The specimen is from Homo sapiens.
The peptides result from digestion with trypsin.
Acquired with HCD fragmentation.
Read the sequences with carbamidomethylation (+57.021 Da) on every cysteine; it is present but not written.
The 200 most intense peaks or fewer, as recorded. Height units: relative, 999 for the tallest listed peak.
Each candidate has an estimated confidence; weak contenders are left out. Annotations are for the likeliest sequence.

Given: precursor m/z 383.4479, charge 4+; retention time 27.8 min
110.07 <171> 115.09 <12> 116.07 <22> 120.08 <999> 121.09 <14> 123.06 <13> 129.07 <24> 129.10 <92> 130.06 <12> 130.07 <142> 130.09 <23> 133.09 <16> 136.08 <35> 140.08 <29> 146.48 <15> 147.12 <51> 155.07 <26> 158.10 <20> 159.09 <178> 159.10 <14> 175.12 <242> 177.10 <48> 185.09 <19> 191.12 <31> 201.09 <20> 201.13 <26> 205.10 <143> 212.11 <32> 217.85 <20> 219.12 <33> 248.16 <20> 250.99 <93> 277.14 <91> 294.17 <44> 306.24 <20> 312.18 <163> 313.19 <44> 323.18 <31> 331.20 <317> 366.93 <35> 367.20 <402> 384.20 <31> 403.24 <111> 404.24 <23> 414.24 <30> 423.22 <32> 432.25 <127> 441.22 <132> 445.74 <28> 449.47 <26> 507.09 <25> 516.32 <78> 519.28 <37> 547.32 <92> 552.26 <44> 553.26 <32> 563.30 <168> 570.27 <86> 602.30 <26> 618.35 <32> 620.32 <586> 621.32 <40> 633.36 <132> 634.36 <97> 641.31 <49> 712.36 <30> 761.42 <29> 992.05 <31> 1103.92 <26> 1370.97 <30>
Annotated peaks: 175.12 -> y1+ +R | 312.18 -> y2+ +H | 441.22 -> y3+ +E | 570.27 -> y4+ +E | 641.31 -> y5+ +A | 294.17 -> b2+ +HR | 633.36 -> b5+ +PIE | 445.74 -> b7++ +WA | 158.10 -> y1-NH3+ | 423.22 -> y3-H2O+ | 212.11 -> y3-H2O++ | 552.26 -> y4-H2O+ | 277.14 -> b2-NH3+ | 110.07 -> immonium H | 159.09 -> immonium W | 553.26 -> y4-H2O+ 13C | 634.36 -> b5+ 13C
Potential peptides:
  HRPIEWAAEEHR | 99%
Elemental formula: C67H99N23O19 | Share of listed intensity explained: 26% | Backbone bonds with an ion: 7 of 11